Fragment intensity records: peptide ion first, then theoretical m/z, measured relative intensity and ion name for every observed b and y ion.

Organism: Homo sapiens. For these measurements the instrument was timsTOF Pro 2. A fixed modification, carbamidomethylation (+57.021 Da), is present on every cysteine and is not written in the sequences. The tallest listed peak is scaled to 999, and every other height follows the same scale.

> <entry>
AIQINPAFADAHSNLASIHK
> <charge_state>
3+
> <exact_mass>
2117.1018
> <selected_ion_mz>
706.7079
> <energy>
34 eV
284.172	331 y2+
313.187	570 b3+
397.256	182 y3+
426.271	425 b4+
484.288	154 y4+
503.775	168 y9++
539.294	420 y10++
540.314	140 b5+
555.325	154 y5+
596.807	252 y11++
632.326	233 y12++
705.860	238 y13++
725.857	196 b14++
741.378	121 y14++
782.452	112 y7+
789.905	999 y15++
846.926	327 y16++
869.484	238 y8+
903.468	458 y17++
967.498	205 y18++
1006.543	163 y9+
1263.644	51 y12+
$$$$

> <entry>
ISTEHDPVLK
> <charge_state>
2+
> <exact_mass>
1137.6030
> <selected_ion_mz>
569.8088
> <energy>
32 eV
260.197	707 y2+
456.318	661 y4+
568.273	338 b5+
571.345	999 y5+
683.299	154 b6+
708.404	492 y6+
837.446	323 y7+
879.421	154 b8+
938.494	692 y8+
1025.526	184 y9+
$$$$

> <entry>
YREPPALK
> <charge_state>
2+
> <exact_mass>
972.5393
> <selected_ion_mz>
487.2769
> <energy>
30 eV
260.197	180 y2+
320.172	33 b2+
331.234	150 y3+
428.287	137 y4+
449.214	327 b3+
525.340	176 y5+
546.267	278 b4+
643.320	153 b5+
654.382	166 y6+
714.357	999 b6+
810.483	134 y7+
827.441	346 b7+
$$$$

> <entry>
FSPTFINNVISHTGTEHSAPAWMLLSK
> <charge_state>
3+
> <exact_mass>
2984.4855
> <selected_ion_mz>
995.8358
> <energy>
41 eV
580.277	196 b5+
620.829	783 y11++
685.350	940 y12++
693.361	431 b6+
807.404	901 b7+
814.909	999 y15++
921.446	725 b8+
941.958	215 b17++
1020.515	196 b9+
1147.073	196 y21++
1320.139	470 b24++
$$$$

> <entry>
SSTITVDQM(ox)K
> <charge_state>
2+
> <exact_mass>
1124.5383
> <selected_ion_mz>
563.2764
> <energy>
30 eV
276.119	163 b3+
294.148	237 y2+
389.203	296 b4+
422.207	385 y3+
490.251	311 b5+
537.234	252 y4+
636.302	437 y5+
704.346	178 b7+
737.350	999 y6+
832.405	215 b8+
850.434	637 y7+
951.482	252 y8+
$$$$

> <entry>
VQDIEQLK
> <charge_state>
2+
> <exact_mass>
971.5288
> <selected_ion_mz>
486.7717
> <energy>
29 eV
228.134	274 b2+
260.197	355 y2+
343.161	297 b3+
388.255	174 y3+
456.245	162 b4+
517.298	444 y4+
585.288	42 b5+
630.382	474 y5+
745.409	999 y6+
873.468	347 y7+
$$$$

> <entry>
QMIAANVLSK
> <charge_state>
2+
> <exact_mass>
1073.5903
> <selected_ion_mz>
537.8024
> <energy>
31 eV
260.106	283 b2+
347.229	999 y3+
373.190	310 b3+
444.228	155 b4+
446.297	283 y4+
515.265	297 b5+
560.340	932 y5+
629.308	344 b6+
631.377	364 y6+
702.414	803 y7+
728.376	162 b7+
815.499	364 y8+
946.539	175 y9+
$$$$